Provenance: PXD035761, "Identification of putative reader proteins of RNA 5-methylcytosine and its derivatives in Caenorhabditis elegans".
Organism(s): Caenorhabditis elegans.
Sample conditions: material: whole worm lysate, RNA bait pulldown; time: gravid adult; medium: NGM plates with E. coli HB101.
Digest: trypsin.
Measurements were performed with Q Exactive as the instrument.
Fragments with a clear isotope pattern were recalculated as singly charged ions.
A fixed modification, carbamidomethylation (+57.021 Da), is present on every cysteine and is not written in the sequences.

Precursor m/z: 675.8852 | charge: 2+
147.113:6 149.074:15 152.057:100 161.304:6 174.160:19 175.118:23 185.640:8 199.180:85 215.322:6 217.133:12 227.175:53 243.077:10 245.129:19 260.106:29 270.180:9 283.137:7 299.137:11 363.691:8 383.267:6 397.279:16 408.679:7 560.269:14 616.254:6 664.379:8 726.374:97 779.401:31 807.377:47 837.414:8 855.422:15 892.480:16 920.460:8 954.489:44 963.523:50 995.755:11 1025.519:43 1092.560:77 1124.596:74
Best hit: LIVAVEPEEVPR (high, 99%)
Modified residues: none
Formula: C61H103N15O19
Theoretical neutral mass: 1349.7555 Da
Mass error: +0.3 ppm
Explained intensity: 48%
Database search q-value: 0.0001
Source protein: L-2-hydroxyglutarate dehydrogenase, mitochondrial (Y45G12B.3, Q9N4Z0)
Residues whose order the peaks leave open: P7-P11
Explained peaks: y1 = 175.118, a2 = 199.180, b2 = 227.175, internal VAV = 270.180, y6++ = 363.691, internal IVAV = 383.267, b4 = 397.279, y6 = 726.374, y7-H2O = 837.414, y7 = 855.422, y8 = 954.489, y9 = 1025.519, y10 = 1124.596